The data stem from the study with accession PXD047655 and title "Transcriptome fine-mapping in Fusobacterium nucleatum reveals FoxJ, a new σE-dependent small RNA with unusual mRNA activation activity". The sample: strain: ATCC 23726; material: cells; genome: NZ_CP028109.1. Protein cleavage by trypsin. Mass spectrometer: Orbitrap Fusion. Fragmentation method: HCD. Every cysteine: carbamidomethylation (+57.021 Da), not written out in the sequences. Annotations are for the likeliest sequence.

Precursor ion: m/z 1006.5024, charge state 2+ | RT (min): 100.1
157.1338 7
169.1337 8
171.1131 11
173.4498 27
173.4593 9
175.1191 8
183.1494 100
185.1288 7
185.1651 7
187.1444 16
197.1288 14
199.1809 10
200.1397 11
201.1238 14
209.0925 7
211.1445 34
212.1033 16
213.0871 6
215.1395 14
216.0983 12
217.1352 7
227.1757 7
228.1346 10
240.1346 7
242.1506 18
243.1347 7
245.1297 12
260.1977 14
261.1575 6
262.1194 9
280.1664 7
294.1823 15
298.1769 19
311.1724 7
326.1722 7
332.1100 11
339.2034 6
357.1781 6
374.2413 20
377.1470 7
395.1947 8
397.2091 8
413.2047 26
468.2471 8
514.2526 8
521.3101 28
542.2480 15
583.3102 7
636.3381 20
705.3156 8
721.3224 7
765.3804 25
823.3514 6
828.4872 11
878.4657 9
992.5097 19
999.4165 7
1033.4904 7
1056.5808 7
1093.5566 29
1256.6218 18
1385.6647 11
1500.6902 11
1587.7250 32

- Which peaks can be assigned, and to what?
  a2+ 187.1444; b2-H2O+ 197.1288; b2+ 215.1395; y2+ 260.1977; PIS-H2O internal 280.1664; b3-H2O+ 294.1823; PIS internal 298.1769; SDE internal 332.1100; NIE internal 357.1781; y3+ 374.2413; DFN internal 377.1470; PISD internal 413.2047; y4+ 521.3101; PISDE internal 542.2480; y5+ 636.3381; PISDEY internal 705.3156; y6+ 765.3804; y7+ 878.4657; y8+ 992.5097; y9+ 1093.5566; y10+ 1256.6218; y11+ 1385.6647; y12+ 1500.6902; y13+ 1587.7250

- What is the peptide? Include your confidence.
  {"LTPISDEYTNIEDFNIK": 0.99}